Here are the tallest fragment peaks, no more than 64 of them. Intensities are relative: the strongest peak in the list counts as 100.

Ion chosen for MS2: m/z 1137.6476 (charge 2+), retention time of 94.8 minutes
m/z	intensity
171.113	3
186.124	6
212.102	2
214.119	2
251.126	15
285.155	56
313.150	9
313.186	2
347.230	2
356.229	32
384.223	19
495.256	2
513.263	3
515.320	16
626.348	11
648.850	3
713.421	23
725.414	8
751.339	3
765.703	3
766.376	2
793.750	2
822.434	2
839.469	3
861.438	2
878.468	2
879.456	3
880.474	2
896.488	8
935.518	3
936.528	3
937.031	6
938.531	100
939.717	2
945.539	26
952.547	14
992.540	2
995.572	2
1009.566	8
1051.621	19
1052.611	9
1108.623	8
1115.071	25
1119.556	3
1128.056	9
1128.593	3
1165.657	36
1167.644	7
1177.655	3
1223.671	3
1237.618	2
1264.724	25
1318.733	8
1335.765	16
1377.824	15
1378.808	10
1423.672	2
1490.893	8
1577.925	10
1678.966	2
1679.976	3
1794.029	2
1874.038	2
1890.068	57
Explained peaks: 347.23 [y3 +SLK], 515.32 [y5 +PA], 713.42 [y7 +PT], 938.53 [y9 +PQ], 1051.62 [y10 +I], 1165.66 [y11 +N], 1264.72 [y12 +V], 1377.82 [y13 +L], 1490.89 [y14 +L], 1577.93 [y15 +S], 1678.97 [y16 +T], 1890.07 [y18 +PN], 945.54 [y18++], 171.11 [b2 +VA], 285.16 [b3 +N], 384.22 [b4 +V], 896.49 [b9], 1009.57 [b10 +L], 1108.62 [b11 +V], 1335.77 [b13 +NI], 936.53 [y18-H2O++], 937.03 [y18-NH3++], 766.38 [b8-NH3], 878.47 [b9-H2O], 879.46 [b9-NH3], 992.54 [b10-NH3], 1318.73 [b13-NH3], 356.23 [a4], 186.12 [int. NV-CO], 212.10 [int. PN], 214.12 [int. NV], 313.15 [int. PNT], 513.26 [int. PNTSL], 626.35 [int. PNTSLL], 1679.98 [y16 13C]
Match: VANVPNTSLLVNIPQPTPASLK at M+1
Confidence: probable, 90%
Modifications: none
Formula: C102H173N27O31
Calculated monoisotopic mass: 2272.2791 Da
Intensity explained: 79%
Protein's organism: Homo sapiens
Order taken from the database: V1-A2, P5-N6, P14-Q15, P16-T17, P18-A19, S20-K22

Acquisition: The sample originates from Homo sapiens. The sample: strain: U2OS; treatment: hydroxyurea; time: 2 h; extract: His10-SUMO-2 conjugate purification (denaturing). Digestion of the proteins employed trypsin. The experiment used HCD for fragmentation.